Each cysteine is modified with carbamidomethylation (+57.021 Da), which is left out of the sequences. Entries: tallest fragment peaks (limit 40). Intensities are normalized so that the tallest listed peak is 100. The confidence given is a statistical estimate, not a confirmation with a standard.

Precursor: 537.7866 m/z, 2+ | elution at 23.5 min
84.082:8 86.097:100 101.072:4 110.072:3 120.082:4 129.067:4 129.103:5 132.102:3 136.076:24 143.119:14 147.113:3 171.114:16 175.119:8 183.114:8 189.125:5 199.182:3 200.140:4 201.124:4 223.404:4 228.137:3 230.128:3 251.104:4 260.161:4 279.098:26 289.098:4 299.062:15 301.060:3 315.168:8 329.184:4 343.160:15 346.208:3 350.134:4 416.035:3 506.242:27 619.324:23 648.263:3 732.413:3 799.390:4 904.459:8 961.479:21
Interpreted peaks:
84.082  immonium K-NH3
86.097  immonium L/I
101.072  immonium Q
129.103  y(1)-H2O
143.119  a(2)
147.113  y(1)
171.114  b(2)
200.140  a(3)
201.124  y(2)-NH3
228.137  b(3)
289.098  CQ internal
315.168  a(4)
329.184  y(3)-NH3
343.160  b(4)
346.208  y(3)
506.242  y(4)
619.324  y(5)
732.413  y(6)
904.459  y(8)
961.479  y(9)
Ranked matches:
- LGGDIICQAK | confident, 99%
Precursor mass error: +4.4 ppm | Share of listed intensity explained: 67% | Bond coverage: 8 of 9 | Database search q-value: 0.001 | From protein: ATP-dependent RNA helicase SUB2 (SMACR_05233, A0A8S8ZT97) | Protein's organism: Sordaria macrospora | Neutral mass: 1073.559 Da | Termini: one end was not made by the enzyme | Order not shown by the fragments: Q8-A9

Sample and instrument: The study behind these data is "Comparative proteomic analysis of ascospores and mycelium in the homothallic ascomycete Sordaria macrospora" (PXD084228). Material from Sordaria macrospora was analysed. Mycelium (liquid SWG, 4 days) or ascospores (solid SWG, 9-12 days) ground in liquid nitrogen, lysed; 12% SDS-PAGE lanes cut into 6 slices, in-gel digestion, C18 STAGE tips; nanoLC C18 on Q Exactive HF, data-dependent top-10 HCD. Protein cleavage by trypsin. Mass spectrometer Q Exactive HF, fragmentation HCD.